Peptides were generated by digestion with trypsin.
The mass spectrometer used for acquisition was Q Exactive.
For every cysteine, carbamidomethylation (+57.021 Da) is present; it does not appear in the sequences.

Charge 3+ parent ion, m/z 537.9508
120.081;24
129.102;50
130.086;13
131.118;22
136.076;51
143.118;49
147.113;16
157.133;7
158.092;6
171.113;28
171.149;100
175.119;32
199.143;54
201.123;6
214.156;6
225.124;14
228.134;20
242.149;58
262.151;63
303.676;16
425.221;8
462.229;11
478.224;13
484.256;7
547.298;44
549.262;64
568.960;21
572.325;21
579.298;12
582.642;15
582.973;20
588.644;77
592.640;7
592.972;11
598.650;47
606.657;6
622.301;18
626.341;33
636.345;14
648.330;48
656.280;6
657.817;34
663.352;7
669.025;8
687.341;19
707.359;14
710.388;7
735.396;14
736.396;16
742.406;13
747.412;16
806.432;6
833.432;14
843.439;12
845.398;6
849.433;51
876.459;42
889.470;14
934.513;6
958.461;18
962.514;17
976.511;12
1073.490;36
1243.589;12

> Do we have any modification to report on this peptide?
The answer is no.

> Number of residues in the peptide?
Length: 14 residues.

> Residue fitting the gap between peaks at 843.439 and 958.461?
Gap 115.022: aspartate (D), residue mass 115.027.

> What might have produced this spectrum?
VVVAGIDDYDRVYK
Est. probability: 0.99

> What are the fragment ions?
[(171.149, "a2"), (242.149, "AGI internal"), (199.143, "b2"), (136.076, "immonium Y"), (129.102, "y1-H2O"), (1073.490, "y8"), (657.817, "y11++"), (228.134, "VAG internal"), (958.461, "y7"), (622.301, "y10++"), (147.113, "y1"), (707.359, "y12++"), (130.086, "y1-NH3"), (843.439, "y6"), (1243.589, "y10"), (663.352, "y5-NH3")]

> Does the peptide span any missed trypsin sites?
Cleavage was missed after R11, for a total of 1.

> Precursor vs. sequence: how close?
A theoretical m/z of 537.9508 puts the error at +0.1 ppm.

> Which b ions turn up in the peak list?
b2.